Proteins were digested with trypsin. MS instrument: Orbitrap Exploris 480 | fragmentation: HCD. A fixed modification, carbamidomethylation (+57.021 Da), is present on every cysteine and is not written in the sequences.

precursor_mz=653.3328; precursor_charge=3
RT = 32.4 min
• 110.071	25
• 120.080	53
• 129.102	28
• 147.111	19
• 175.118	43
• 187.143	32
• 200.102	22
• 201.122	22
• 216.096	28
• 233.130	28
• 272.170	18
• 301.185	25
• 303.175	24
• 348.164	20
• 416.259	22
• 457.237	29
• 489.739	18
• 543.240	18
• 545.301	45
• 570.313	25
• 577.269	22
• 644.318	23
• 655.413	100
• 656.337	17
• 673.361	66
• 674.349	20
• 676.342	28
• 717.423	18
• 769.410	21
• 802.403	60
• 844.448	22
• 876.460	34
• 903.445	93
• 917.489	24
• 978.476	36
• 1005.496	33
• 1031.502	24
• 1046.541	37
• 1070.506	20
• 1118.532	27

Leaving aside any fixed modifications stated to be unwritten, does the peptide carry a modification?
No, none to report.

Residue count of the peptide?
17 residues in total.

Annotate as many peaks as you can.
y1 +R at 175.12; y2 +Q at 303.18; y3 +L at 416.26; y4 +E at 545.30; y5 +Q at 673.36; y6 +E at 802.40; y7 +T at 903.45; y8 +Q at 1031.50; y9 +S at 1118.53; b2 +LS at 201.12; b4 +QQ at 457.24; b5 +L at 570.31; b7 +AQ at 769.41; y5-NH3 at 656.34; a3 at 301.19; int(AQ) at 200.10; int(SQ) at 216.10

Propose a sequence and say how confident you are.
* LSQQLAQASQTEQELQR [near certain, 99%]

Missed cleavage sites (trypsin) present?
It has none.

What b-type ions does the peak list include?
b2, b4, b5 and b7.